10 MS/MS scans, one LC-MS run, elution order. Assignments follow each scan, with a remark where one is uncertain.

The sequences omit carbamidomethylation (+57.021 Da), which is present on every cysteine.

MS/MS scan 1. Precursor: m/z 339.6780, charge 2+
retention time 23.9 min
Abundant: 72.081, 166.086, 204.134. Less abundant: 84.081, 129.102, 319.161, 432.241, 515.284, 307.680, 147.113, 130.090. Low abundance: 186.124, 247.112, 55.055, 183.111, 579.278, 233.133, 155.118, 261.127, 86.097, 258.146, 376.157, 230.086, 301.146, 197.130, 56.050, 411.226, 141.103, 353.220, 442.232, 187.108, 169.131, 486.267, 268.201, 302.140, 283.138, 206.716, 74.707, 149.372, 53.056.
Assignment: not identified
Observed mass: 677.341 Da

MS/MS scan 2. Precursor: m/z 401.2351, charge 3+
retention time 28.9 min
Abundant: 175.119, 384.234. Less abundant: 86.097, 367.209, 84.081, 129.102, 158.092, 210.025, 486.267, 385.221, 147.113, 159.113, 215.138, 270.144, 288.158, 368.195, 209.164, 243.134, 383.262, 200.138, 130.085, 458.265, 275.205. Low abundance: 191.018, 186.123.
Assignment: unknown
Observed mass: 1200.683 Da

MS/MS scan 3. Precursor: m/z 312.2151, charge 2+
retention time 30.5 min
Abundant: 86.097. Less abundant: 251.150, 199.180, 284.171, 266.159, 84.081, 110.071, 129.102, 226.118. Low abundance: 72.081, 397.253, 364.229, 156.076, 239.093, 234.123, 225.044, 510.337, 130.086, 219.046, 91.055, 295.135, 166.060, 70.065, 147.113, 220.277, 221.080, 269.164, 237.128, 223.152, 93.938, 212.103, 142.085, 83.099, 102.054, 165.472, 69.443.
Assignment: no confident match
Observed mass: 622.416 Da

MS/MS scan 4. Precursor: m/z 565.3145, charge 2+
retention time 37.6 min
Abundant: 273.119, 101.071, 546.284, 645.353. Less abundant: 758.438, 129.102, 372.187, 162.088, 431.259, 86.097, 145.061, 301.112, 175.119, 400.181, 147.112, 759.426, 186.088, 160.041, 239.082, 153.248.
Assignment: NGTVLQEIQK (prob. 85%)
Mods: none | Formula: C48H84N14O17 | Matched intensity: 57% | Observed mass: 1128.614 Da | Order taken from the database: N1-T3, Q6-Q9
Matched peaks: 147.112 y1; 645.353 y5; 758.438 y6; 273.119 b3; 372.187 b4; 129.102 y1-H2O; 86.097 Imm-L/I; 101.071 Imm-Q

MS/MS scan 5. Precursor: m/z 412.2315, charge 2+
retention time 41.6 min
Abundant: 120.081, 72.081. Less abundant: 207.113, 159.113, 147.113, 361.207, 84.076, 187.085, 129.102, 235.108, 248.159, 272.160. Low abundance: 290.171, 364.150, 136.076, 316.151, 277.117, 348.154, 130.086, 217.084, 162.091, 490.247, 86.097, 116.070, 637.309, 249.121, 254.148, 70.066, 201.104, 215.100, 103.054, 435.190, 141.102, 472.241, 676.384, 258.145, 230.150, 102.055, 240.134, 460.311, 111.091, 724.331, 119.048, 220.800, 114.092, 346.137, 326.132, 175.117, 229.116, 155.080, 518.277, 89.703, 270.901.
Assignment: FSEVLTK (prob. 70%)
Observed mass: 822.448 Da
Matched peaks: 147.113 y1; 248.159 y2; 460.311 y4; 676.384 y6; 235.108 b2; 364.150 b3; 129.102 y1-H2O; 130.086 y1-NH3; 230.150 y2-H2O; 346.137 b3-H2O; 207.113 a2; 229.116 int EV; 316.151 int SEV; 72.081 Imm-V; 86.097 Imm-L/I; 102.055 Imm-E; 120.081 Imm-F

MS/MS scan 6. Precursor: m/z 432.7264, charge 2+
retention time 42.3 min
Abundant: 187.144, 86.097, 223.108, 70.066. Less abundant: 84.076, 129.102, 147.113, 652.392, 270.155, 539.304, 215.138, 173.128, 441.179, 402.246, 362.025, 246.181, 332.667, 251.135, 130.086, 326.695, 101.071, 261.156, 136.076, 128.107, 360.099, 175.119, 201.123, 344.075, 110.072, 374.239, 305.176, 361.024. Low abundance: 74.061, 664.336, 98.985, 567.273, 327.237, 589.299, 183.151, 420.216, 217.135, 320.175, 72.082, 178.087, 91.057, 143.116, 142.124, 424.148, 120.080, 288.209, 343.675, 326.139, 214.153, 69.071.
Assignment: ISPFDSAK (prob. 80%)
Observed mass: 863.438 Da
Matched peaks: 147.113 y1; 305.176 y3; 420.216 y4; 567.273 y5; 664.336 y6; 332.667 y6++; 201.123 b2; 129.102 y1-H2O; 130.086 y1-NH3; 173.128 a2; 70.066 Imm-P; 86.097 Imm-L/I; 120.080 Imm-F

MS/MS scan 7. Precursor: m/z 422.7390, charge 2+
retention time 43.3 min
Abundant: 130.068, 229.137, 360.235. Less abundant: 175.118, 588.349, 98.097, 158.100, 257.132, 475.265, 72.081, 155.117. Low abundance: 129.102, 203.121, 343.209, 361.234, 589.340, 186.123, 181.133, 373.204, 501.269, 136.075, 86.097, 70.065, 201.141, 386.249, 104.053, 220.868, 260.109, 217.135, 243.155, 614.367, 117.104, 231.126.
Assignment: unassigned
Observed mass: 843.463 Da

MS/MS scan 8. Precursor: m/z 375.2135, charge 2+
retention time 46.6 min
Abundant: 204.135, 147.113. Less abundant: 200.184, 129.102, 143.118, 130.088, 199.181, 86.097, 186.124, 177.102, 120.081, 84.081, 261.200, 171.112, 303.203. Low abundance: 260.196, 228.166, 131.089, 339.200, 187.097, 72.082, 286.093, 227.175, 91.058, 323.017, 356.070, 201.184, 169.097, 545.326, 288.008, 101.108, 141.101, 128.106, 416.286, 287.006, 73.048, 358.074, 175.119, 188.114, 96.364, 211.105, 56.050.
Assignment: DFALVGK (prob. 60%)
Observed mass: 748.412 Da
Matched peaks: 147.113 y1; 204.135 y2; 303.203 y3; 416.286 y4; 129.102 y1-H2O; 130.088 y1-NH3; 186.124 y2-H2O; 72.082 Imm-V; 84.081 Imm-K-NH3; 86.097 Imm-L/I; 101.108 Imm-K; 120.081 Imm-F

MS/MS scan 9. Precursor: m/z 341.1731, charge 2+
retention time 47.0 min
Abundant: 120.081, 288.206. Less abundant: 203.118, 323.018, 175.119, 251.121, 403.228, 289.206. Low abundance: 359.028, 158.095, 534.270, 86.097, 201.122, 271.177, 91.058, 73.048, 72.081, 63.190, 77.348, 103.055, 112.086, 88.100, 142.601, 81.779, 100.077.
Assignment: no peptide assigned
Observed mass: 680.332 Da

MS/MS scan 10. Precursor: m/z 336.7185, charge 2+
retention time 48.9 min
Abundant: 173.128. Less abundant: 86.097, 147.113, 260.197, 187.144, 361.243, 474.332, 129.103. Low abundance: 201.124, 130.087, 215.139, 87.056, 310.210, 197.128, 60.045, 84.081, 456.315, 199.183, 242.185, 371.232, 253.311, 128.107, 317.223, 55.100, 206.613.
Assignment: no confident match
Observed mass: 671.422 Da

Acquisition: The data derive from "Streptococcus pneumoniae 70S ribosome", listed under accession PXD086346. Sampled organism(s): Streptococcus pneumoniae TIGR4. Experimental condition: strain: TIGR4; material: purified 70S ribosome; extract: in-gel trypsin digest, three gel slices. Digestion enzyme: trypsin. Recorded on Q Exactive HF.